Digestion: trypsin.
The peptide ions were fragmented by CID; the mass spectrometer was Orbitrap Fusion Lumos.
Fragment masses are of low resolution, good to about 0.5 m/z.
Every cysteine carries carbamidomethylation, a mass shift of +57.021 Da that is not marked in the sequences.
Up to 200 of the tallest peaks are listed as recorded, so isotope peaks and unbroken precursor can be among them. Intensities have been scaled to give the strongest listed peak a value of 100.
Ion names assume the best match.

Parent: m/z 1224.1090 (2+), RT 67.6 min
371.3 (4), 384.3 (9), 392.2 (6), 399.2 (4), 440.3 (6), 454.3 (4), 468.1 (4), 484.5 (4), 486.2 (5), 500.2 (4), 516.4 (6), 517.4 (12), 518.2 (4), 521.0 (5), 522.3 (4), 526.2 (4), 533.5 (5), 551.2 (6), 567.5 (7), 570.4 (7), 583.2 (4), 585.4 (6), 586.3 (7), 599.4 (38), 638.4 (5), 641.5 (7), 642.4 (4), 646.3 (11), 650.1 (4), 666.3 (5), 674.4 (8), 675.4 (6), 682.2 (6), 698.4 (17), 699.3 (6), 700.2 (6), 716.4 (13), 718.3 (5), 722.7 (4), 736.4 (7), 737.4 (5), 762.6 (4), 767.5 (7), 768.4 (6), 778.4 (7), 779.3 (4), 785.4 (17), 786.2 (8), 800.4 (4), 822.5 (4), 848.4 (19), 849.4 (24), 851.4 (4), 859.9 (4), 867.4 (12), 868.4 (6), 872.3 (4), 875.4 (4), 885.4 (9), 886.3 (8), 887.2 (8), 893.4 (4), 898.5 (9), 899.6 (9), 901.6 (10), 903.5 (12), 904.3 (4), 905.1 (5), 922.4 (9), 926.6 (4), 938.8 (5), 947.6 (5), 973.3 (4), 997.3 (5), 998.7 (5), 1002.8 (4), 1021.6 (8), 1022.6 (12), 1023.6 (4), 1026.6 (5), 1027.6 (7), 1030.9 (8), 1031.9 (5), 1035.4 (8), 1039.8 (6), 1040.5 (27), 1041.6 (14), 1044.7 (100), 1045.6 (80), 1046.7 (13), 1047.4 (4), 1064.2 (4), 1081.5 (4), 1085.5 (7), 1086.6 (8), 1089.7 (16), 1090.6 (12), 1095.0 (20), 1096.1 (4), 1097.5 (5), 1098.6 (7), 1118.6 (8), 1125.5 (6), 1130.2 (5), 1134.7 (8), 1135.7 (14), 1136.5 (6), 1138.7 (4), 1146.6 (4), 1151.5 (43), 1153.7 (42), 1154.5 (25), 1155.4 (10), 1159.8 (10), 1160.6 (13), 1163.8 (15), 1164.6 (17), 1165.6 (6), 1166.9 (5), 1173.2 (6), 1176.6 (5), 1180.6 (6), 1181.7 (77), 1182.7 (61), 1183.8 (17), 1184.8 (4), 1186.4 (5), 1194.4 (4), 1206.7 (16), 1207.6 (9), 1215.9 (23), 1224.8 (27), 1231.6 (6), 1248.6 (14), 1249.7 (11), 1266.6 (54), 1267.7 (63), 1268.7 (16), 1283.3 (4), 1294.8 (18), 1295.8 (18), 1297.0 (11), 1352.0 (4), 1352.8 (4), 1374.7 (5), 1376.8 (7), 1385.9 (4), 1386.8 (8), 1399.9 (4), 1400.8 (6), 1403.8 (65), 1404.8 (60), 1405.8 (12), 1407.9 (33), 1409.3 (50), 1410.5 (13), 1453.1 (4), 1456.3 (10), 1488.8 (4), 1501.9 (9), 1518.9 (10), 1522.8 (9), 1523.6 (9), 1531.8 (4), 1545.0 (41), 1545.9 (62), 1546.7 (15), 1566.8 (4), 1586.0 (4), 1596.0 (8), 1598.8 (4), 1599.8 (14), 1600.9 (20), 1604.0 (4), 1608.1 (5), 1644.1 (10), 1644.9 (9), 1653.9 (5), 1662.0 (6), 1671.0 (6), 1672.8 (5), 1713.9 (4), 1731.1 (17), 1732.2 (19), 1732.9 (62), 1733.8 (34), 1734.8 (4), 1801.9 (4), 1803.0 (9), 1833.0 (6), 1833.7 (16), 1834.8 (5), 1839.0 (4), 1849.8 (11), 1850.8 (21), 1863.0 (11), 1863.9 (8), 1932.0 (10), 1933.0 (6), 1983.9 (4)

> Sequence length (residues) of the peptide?
Residues: 22.

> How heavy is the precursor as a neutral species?
Take the m/z, subtract 1.00728, multiply what remains by 2, and you get 2446.203 Da.

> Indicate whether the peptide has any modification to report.
Negative.

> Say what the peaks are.
- b4, 384.3
- y4, 517.4
- b6, 586.3
- y5, 646.3
- a9, 875.4
- b9-H2O, 885.4
- b17^2, 901.6
- b9, 903.5
- b9 13C, 904.3
- y8, 947.6
- b10-H2O, 1022.6
- y9-NH3, 1027.6
- b10, 1040.5
- b10 13C, 1041.6
- y9, 1044.7
- y9 13C, 1045.6
- y19^2, 1089.7
- b11-H2O, 1135.7
- b21^2, 1151.5
- b11, 1153.7
- b11 13C, 1154.5
- y10-H2O, 1163.8
- y10-NH3, 1164.6
- y10-NH3 13C, 1165.6
- y10, 1181.7
- y10 13C, 1182.7
- b12, 1266.6
- y11, 1294.8
- y11 13C, 1295.8
- b13-NH3, 1386.8
- b13, 1403.8
- b13 13C, 1404.8
- y12, 1407.9
- y13, 1545.0
- b15, 1599.8
- y14, 1644.1
- y14 13C, 1644.9
- b16-NH3, 1653.9
- b16, 1671.0
- y15, 1731.1
- y15 13C, 1732.2
- b17, 1801.9

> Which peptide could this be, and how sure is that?
PGDNTTMSVHLIHPVAMEEQLK
Estimated probability: 99%